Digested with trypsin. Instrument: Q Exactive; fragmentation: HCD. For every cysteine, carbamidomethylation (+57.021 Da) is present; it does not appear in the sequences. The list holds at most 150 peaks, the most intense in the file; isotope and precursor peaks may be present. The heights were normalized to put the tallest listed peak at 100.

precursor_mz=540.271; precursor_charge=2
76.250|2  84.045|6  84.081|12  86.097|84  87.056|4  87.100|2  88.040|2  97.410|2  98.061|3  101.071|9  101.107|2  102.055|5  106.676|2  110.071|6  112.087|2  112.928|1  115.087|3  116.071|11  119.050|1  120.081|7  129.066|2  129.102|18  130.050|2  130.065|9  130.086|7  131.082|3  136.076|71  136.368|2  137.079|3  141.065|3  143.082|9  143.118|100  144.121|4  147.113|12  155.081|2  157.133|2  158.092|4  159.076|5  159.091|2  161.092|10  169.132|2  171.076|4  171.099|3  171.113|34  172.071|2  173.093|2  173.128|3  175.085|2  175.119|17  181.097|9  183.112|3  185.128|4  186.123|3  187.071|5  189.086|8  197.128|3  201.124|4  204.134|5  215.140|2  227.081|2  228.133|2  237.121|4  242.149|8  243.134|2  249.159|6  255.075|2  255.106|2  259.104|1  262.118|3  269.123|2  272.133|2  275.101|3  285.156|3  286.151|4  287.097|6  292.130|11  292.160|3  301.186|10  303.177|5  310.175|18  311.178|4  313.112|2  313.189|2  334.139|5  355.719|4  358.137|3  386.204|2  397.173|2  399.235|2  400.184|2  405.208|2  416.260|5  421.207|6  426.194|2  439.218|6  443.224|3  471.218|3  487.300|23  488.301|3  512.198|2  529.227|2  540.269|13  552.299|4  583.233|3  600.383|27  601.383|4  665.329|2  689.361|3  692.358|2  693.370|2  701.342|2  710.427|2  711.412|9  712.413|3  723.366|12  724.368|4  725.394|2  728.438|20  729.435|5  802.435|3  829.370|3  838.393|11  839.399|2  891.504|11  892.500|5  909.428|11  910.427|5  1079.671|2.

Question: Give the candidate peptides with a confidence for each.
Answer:
1. GLADGNLEYK 0.99

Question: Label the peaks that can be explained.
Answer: 84.045 -> immonium E-18; 84.081 -> immonium K-17; 86.097 -> immonium L/I; 87.056 -> immonium N; 87.100 -> immonium L/I M+1; 88.040 -> immonium D; 101.107 -> immonium K; 102.055 -> immonium E; 129.102 -> y1-18; 130.086 -> y1-17; 136.076 -> immonium Y; 137.079 -> immonium Y M+1; 143.118 -> a2; 144.121 -> a2 M+1; 147.113 -> y1; 157.133 -> int LA-28; 159.076 -> int AD-28; 171.113 -> b2; 172.071 -> int GN; 185.128 -> int LA; 187.071 -> int AD; 215.140 -> int LE-28; 228.133 -> int NL; 242.149 -> b3; 243.134 -> int LE; 285.156 -> int GNL; 287.097 -> int DGN; 310.175 -> y2; 311.178 -> y2 M+1; 358.137 -> int ADGN; 400.184 -> int DGNL; 421.207 -> y3-18; 439.218 -> y3; 540.269 -> precursor^2+; 552.299 -> y4; 723.366 -> y6; 724.368 -> y6 M+1; 838.393 -> y7; 839.399 -> y7 M+1; 909.428 -> y8; 910.427 -> y8 M+1

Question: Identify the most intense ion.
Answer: Assignment for m/z 143.118: a2, i.e. the first 2 residues (GL), charge 1+, minus CO.

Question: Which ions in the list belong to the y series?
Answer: y1, y2, y3, y4, y6, y7 and y8.

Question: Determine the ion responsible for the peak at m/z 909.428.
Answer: At m/z 909.428: y8, corresponding to the last 8 residues (ADGNLEYK), charge 1+.